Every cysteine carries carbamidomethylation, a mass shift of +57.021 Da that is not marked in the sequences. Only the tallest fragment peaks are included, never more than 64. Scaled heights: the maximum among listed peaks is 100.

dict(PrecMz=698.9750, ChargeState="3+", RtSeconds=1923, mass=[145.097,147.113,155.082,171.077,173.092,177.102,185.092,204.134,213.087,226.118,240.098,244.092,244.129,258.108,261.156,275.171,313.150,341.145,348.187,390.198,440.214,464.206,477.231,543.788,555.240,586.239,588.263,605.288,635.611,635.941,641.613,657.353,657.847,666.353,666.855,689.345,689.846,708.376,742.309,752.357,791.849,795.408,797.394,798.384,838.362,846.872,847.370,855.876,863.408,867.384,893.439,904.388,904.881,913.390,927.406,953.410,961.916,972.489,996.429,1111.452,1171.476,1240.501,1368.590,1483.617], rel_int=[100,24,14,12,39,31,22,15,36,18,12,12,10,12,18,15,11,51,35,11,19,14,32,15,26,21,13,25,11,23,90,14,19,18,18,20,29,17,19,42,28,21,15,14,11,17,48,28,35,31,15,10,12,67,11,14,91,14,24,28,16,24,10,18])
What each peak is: y1 +K = 147.11, y2 +N = 261.16, y3 +S = 348.19, y4 +E = 477.23, y5 +Q = 605.29, y6 +F = 752.36, y7 +D = 867.38, y8 +E = 996.43, y9 +D = 1111.45, y10 +E = 1240.50, y11 +K = 1368.59, y12 +D = 1483.62, y12(2+) = 742.31, y13(2+) +V = 791.85, y14(2+) +Q = 855.88, y15(2+) +D = 913.39, y16(2+) +P = 961.92, y16(3+) = 641.61, b2 +TA = 173.09, y2-NH3 = 244.13, y5-NH3 = 588.26, y14-H2O(2+) = 846.87, y14-NH3(2+) = 847.37, y15-H2O(2+) = 904.39, y15-NH3(2+) = 904.88, y16-NH3(2+) = 953.41, b2-H2O = 155.08, a2 = 145.10, internal PD-CO = 185.09, internal PD = 213.09, internal QE-H2O = 240.10, internal DQ = 244.09, internal QE = 258.11, internal PDQ = 341.15, internal PDQV = 440.21, internal PDQVD = 555.24
Suggested sequence: TAPDQVDKEDEDFQESNK - 99%
Molecular formula: C86H131N23O38
Monoisotopic mass: 2093.9025 Da
Precursor error: +0.3 ppm
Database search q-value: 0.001
Protein match: Ceruloplasmin (CP, P00450)
Organism: Homo sapiens
Measured neutral mass: 2093.903 Da
Termini: one end was not made by the enzyme

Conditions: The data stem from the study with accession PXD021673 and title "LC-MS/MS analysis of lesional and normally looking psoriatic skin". Species of origin: Homo sapiens. The sample: material: healthy skin; clinical group: healthy volunteer. Enzyme: trypsin. Fragmentation: HCD; instrument: Q Exactive.